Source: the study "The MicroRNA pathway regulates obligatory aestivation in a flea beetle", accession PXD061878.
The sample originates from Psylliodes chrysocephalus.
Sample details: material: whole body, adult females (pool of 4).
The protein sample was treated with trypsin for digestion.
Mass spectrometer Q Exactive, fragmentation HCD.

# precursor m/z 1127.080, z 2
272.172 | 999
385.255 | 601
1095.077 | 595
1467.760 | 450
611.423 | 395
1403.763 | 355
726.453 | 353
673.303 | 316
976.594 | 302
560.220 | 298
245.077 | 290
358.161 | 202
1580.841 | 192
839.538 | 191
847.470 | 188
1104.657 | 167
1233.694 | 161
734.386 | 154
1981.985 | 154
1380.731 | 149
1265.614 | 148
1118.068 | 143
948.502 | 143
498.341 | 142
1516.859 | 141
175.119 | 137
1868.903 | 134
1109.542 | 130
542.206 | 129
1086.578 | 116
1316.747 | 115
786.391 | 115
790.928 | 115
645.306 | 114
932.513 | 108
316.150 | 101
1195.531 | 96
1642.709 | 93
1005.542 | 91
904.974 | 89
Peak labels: 175.119 -> y1, 272.172 -> y2, 385.255 -> y3, 498.341 -> y4, 611.423 -> y5, 726.453 -> y6, 839.538 -> y7, 976.594 -> y8, 1104.657 -> y9, 1233.694 -> y10, 1380.731 -> y11, 1467.760 -> y12, 734.386 -> y12 2+, 1580.841 -> y13, 790.928 -> y13 2+, 847.470 -> y14 2+, 904.974 -> y15 2+, 948.502 -> y16 2+, 245.077 -> b2, 358.161 -> b3, 560.220 -> b5, 673.303 -> b6, 786.391 -> b7, 1642.709 -> b14, 1868.903 -> b16, 1981.985 -> b17, 1403.763 -> y12-CH4SO, 542.206 -> b5-H2O, 645.306 -> a6, 1095.077 -> parent-CH4SO 2+, 1118.068 -> parent-H2O 2+, 316.150 -> internal ISD
Candidate: DEISDLLSM(+15.99)EQHIDLIIPR (confidence 0.99)
Modifications: oxidation on M9; Formula: C97H161N25O34S; Calculated monoisotopic mass: 2252.1358 Da; Cleavages seen: 17 of 18; Protein match: Uncharacterized protein (PSYICH_LOCUS665, A0A9P0CKB1); Residues: 533-551; Species: Psylliodes chrysocephalus; Observed mass: 2252.145 Da; Order not shown by the fragments: D1-E2